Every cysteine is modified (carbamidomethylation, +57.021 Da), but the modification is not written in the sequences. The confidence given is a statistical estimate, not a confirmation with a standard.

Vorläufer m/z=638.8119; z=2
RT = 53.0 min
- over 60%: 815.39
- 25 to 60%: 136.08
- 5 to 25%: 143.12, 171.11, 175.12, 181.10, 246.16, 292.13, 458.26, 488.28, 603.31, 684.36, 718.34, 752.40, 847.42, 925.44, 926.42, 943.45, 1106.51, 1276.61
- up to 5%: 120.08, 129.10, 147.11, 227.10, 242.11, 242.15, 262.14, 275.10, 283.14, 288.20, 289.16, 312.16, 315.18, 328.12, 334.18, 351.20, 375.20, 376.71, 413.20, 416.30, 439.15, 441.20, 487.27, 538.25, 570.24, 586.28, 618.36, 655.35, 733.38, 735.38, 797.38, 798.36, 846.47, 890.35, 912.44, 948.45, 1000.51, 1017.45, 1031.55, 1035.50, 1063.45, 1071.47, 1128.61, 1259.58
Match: AVYQPDDLEAR (prob. 99%)
Modified residues: none
Precursor mass error: -0.2 ppm
Explained intensity: 70%
Protein match: Probable hydroxyacid-oxoacid transhydrogenase, mitochondrial (g.42356, A0A1B6G2G3)
Location: 255-265
Observed mass: 1275.609 Da
Residues whose order the peaks leave open: A1-V2
Explained peaks:
| m/z | ion |
|---|---|
| 136.08 | Y immonium |
| 143.12 | a2 |
| 171.11 | b2 |
| 175.12 | y1 |
| 246.16 | y2 |
| 292.13 | int. YQ |
| 328.12 | int. PDD |
| 334.18 | b3 |
| 375.20 | y3 |
| 441.20 | int. PDDL |
| 488.28 | y4 |
| 570.24 | int. PDDLE |
| 586.28 | y5-NH3 |
| 603.31 | y5 |
| 718.34 | y6 |
| 797.38 | y7-H2O |
| 798.36 | y7-NH3 |
| 815.39 | y7 |
| 925.44 | y8-H2O |
| 926.42 | y8-NH3 |
| 943.45 | y8 |
| 1106.51 | y9 |
| 1276.61 | prec |
Further peaks fit a co-eluting peptide: GIASTYPEPVDK, charge 2, m/z 638.83; its peaks: y1 147.11, b3 242.15, y2 262.14, y4 458.26, y6 684.36, y7 847.42, y9 1035.50

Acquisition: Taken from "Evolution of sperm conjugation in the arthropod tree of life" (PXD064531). Sample details: organism: Cuerna striata; material: spermatostyles (pooled from several males); extract: SDS-PAGE gel slice, in-gel tryptic digest; fraction: gel slice 2. Proteins were cut into peptides with trypsin. Instrument | Orbitrap Fusion Lumos.